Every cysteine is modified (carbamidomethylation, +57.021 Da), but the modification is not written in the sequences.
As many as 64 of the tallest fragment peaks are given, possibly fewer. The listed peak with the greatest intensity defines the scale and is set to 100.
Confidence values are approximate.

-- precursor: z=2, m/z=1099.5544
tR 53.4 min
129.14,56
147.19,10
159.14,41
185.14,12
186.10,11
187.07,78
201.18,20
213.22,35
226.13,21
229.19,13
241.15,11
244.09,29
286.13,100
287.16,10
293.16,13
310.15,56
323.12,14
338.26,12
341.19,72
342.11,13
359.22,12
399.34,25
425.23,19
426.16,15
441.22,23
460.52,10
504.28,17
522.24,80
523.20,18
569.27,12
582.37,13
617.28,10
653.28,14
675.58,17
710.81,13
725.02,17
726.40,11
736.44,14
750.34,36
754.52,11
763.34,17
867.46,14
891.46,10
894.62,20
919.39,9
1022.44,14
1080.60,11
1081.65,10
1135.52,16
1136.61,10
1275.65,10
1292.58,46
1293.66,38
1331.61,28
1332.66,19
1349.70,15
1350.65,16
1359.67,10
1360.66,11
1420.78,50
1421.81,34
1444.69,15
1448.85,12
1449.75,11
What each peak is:
- 286.13: b3
- 522.24: y4
- 187.07: b2
- 310.15: y2
- 1292.58: b12
- 159.14: a2
- 1293.66: b12 13C
- 750.34: y6
- 1331.61: y12
- 399.34: b4
- 425.23: y3
- 523.20: y4 13C
- 675.58: b13²⁺
- 725.02: b14²⁺
- 504.28: y4-H2O
- 1350.65: b13 13C
- 1349.70: b13
- 1444.69: y13
- 736.44: b7-H2O
- 653.28: y5
- 867.46: b8
- 293.16: y2-NH3
- 1448.85: b14
- 754.52: b7
- 1080.60: b10
- 1449.75: b14 13C
- 726.40: a7
- 1275.65: b12-NH3
- 617.28: b6
Match: SVVLMSHLGRPDGVPMPDKY, probability 0.99
Modifications: none; Molecular formula: C97H156N26O28S2; Calculated mass: 2197.1024 Da; Explained intensity: 54%; Backbone bonds with an ion: 14 of 19; Protein match: Phosphoglycerate kinase 1 (PGK1, P00558); Position in protein: 57-76; Measured neutral mass: 2197.094 Da; Stretches of unproven order: S1-V2, M5-S6, G9-R10, P11-D12, K19-Y20

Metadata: Organism of origin: Homo sapiens. The protein sample was treated with trypsin for digestion. Mass spectrometer Q Exactive HF, fragmentation HCD. Expect fragment mass errors of up to 0.5 m/z.